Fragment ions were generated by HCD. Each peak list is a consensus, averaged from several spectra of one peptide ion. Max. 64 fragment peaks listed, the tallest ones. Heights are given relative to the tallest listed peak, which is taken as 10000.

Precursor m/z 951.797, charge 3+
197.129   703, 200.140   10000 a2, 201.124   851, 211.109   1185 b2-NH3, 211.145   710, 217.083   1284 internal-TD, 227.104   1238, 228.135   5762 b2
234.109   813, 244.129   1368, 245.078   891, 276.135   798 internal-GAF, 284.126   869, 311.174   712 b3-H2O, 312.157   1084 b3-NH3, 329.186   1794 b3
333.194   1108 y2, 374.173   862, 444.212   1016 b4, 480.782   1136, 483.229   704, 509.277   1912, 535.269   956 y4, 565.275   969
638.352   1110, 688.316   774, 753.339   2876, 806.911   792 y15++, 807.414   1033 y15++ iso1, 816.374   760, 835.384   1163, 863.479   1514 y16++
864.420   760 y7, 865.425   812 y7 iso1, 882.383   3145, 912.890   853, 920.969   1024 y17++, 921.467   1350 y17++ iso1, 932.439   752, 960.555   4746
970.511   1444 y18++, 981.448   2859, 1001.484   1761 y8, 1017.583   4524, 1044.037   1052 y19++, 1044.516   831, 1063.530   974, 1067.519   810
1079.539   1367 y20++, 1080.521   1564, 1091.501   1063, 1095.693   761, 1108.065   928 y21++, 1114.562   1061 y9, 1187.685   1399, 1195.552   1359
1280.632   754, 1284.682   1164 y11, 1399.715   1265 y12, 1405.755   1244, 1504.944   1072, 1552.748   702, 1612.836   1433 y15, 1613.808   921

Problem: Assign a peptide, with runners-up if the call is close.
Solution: NLTDY(diox)GAFVDLGGVDGLLHITDMAWK
Probability correct: 99%

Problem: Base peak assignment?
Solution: The peak at m/z 200.140 is assigned to a2, which represents the first 2 residues (NL), charge 1+, minus CO.

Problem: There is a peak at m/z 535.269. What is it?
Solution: m/z: 535.269 | Ion: y4 | Description: the last 4 residues (MAWK), charge 1+